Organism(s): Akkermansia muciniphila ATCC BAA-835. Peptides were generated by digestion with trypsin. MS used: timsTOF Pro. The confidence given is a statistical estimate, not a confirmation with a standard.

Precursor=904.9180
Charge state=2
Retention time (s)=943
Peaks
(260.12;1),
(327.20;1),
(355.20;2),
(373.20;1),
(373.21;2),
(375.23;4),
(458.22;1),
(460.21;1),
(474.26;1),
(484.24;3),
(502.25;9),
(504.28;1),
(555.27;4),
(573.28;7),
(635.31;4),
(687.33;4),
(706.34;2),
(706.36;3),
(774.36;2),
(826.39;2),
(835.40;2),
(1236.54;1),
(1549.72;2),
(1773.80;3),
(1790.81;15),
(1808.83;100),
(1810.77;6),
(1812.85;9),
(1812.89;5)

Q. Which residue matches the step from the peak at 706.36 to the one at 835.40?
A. Observed difference: 129.04. Matching residue: glutamate (E). Residue mass: 129.04.

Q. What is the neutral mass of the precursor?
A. Neutral mass = 2 × (m/z − 1.00728) = 1807.821 Da.

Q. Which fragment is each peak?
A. 260.12 (b3), 355.20 (b4-H2O), 373.21 (b4), 375.23 (y3), 484.24 (b5-H2O), 502.25 (b5), 504.28 (y4), 555.27 (b6-H2O), 573.28 (b6), 635.31 (y5), 687.33 (b7), 706.36 (y6), 774.36 (b8), 835.40 (y7), 1236.54 (y11), 1549.72 (y14), 1808.83 (p)

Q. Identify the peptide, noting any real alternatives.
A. TGTLEANSEAEAMESIR
Conf.: confident
Other candidates: none close

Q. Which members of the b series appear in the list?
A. b3, b4, b5, b6, b7 and b8.